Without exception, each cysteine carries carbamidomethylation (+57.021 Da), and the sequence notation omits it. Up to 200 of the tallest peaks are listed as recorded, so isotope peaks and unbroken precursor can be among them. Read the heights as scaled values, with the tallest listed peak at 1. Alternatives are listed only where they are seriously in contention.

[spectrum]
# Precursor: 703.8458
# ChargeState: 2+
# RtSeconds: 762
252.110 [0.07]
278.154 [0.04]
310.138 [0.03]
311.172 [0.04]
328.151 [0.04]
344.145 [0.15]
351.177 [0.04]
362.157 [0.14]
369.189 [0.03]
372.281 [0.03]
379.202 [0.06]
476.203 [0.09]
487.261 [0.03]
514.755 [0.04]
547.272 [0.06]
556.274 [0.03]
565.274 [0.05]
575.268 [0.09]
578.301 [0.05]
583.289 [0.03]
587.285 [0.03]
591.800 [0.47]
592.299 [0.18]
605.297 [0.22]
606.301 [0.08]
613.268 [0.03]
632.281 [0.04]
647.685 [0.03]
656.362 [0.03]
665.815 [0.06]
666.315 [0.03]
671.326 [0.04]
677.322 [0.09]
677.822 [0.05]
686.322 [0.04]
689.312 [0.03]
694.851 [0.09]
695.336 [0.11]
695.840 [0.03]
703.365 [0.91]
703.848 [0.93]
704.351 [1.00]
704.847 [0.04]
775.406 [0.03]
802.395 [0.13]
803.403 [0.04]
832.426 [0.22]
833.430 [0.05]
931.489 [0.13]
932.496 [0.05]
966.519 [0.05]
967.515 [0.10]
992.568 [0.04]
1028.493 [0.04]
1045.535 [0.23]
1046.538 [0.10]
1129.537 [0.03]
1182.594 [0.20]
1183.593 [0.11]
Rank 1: SHHNVGGLPETMK 99%
Mods: none
Chemical formula: C59H95N19O19S
Calculated monoisotopic mass: 1405.6772 Da
Precursor mass error: -0.1 ppm
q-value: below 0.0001
Protein: GMP synthase [glutamine-hydrolyzing] (guaA, Q1D5W6)
Order not fixed by the main ion series: S1-H2, P9-E10, M12-K13
Interpreted peaks:
m/z 252.110: HN internal
m/z 278.154: y2
m/z 310.138: PET-18 internal
m/z 328.151: PET internal
m/z 344.145: b3-18
m/z 351.177: y6-17^2+
m/z 362.157: b3
m/z 379.202: y3
m/z 476.203: b4
m/z 514.755: b10^2+
m/z 547.272: a5
m/z 556.274: b11-18^2+
m/z 565.274: b11^2+
m/z 575.268: b5
m/z 583.289: y11-17^2+
m/z 587.285: y5-18
m/z 591.800: y11^2+
m/z 592.299: y11^2+ M+1
m/z 605.297: y5
m/z 606.301: y5 M+1
m/z 689.312: b7
m/z 695.336: parent-17^2+
m/z 695.840: parent-17^2+ M+1
m/z 703.848: parent^2+
m/z 704.351: parent^2+ M+1
m/z 704.847: parent^2+ M+2
m/z 775.406: y7
m/z 802.395: b8
m/z 803.403: b8 M+1
m/z 832.426: y8
m/z 833.430: y8 M+1
m/z 931.489: y9
m/z 932.496: y9 M+1
m/z 1028.493: b10
m/z 1045.535: y10
m/z 1046.538: y10 M+1
m/z 1129.537: b11
m/z 1182.594: y11
m/z 1183.593: y11 M+1

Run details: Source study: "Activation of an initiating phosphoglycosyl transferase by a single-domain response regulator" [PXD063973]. The sample under study is from Myxococcus xanthus DK 1622. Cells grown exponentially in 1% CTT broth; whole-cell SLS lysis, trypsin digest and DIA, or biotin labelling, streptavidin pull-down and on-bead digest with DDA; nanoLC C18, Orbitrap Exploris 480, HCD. Conditions of this sample: strain: DK1622 background; material: cells. Protease used: trypsin. Peptides were fragmented with HCD and the spectra were recorded on Orbitrap Exploris 480.